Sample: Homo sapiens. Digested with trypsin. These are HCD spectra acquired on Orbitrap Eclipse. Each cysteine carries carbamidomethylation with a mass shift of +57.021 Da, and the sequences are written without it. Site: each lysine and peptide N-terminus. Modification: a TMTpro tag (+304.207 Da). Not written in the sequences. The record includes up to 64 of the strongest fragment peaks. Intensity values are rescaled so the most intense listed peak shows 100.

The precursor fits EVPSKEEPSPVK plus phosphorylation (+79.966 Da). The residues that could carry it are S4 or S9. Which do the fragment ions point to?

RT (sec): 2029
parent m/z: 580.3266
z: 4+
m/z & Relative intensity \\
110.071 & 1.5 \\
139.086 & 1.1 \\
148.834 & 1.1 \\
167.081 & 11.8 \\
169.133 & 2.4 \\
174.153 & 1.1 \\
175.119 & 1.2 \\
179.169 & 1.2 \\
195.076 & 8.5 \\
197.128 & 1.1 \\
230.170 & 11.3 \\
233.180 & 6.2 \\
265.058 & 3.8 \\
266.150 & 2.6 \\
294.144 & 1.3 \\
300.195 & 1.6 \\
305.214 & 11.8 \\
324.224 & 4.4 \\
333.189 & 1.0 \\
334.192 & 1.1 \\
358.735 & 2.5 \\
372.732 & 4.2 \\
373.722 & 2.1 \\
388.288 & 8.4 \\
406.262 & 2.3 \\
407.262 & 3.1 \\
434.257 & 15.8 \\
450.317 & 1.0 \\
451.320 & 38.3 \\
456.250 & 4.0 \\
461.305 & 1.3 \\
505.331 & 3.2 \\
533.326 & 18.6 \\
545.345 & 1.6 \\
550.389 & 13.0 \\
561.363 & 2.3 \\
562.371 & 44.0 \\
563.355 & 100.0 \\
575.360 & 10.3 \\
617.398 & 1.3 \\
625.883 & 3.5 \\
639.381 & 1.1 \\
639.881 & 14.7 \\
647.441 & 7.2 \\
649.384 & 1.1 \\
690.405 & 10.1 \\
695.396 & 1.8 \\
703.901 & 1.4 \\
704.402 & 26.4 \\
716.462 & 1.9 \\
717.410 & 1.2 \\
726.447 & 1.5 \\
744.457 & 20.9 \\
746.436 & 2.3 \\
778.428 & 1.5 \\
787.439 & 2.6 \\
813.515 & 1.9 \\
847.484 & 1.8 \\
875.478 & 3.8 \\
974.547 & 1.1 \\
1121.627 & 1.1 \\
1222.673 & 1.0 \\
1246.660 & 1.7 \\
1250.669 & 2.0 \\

Modification site S9, peptide EVPSKEEPS(+79.97)PVK. Take b(5)²⁺ at 575.360, b(6)²⁺ at 639.881 and b(7)²⁺ at 704.402: this evidence fits S9 and not S4.

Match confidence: very strong, 99%
Assignments: {"y(1)": 451.320, "y(2)": 550.389, "y(3)": 647.441, "y(3)²⁺": 324.224, "y(5)²⁺": 456.250, "b(1)": 434.257, "b(2)": 533.326, "b(4)": 717.410, "b(5)²⁺": 575.360, "b(6)²⁺": 639.881, "b(7)²⁺": 704.402, "y(4)-H3PO4": 716.462, "y(4)-H3PO4²⁺": 358.735, "y(5)-H3PO4": 813.515, "y(5)-H3PO4²⁺": 407.262, "b(7)-H2O²⁺": 695.396, "b(9)-H3PO4²⁺": 787.439, "a(1)": 406.262, "a(2)": 505.331, "internal PSK": 617.398, "internal SKE": 649.384, "internal PSKE": 746.436, "internal SKEE": 778.428, "internal PSKEE": 875.478, "tag ion": 305.214}